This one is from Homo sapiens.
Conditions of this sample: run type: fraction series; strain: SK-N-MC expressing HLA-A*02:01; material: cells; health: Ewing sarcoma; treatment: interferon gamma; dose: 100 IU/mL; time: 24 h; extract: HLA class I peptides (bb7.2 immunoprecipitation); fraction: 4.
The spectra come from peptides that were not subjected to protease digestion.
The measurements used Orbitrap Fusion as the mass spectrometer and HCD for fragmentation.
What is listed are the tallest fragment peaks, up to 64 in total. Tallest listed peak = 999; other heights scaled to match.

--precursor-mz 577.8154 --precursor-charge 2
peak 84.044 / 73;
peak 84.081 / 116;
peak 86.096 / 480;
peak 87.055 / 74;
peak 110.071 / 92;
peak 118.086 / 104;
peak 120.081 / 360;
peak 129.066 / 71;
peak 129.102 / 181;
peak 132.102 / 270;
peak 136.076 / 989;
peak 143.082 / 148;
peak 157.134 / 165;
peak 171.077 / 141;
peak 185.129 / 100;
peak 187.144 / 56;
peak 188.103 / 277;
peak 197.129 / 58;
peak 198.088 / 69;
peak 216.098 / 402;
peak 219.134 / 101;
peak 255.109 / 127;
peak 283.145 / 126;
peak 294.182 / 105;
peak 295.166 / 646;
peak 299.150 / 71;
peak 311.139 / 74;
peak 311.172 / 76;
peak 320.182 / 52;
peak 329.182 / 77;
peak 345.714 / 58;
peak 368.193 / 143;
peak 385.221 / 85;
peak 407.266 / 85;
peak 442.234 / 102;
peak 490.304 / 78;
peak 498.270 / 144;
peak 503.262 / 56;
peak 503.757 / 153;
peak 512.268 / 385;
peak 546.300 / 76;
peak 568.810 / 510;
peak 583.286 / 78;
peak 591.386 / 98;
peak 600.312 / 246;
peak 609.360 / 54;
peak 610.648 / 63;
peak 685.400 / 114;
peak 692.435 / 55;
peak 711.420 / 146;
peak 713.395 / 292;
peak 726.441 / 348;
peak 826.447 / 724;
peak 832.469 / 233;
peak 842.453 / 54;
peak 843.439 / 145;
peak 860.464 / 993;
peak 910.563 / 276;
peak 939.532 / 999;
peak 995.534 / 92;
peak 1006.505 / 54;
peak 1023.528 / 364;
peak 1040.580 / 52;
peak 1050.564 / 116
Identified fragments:
- y7, 939.53
- b7, 860.46
- Y immonium, 136.08
- y6, 826.45
- y2, 295.17
- prec-H2O^2+, 568.81
- L/I immonium, 86.10
- b2, 216.10
- b8^2+, 512.27
- b8, 1023.53
- F immonium, 120.08
- b6, 713.40
- a2, 188.10
- y1, 132.10
- b5, 600.31
- a7, 832.47
- b8-NH3^2+, 503.76
- y5, 711.42
- b7-NH3, 843.44
- int(FY-CO), 283.15
- a6, 685.40
- y3, 442.23
- a8, 995.53
- int(IDR), 385.22
- b5-NH3, 583.29
- b3, 329.18
- b3-H2O, 311.17
- a1, 87.06
- int(FY), 311.14
- b2-H2O, 198.09
- b8-H2O^2+, 503.26
- b8-NH3, 1006.51
- b7-H2O, 842.45
- y8, 1040.58
Best candidate: NTIDRIFYL [99%]
Modifications: none
Elemental formula: C54H83N13O15
Theoretical neutral mass: 1153.6132 Da
Precursor error: +2.7 ppm
Explained intensity: 74%
From protein: GRB2-associated-binding protein 1 (GAB1, Q13480)
Residues: 88-96
Observed mass: 1153.616 Da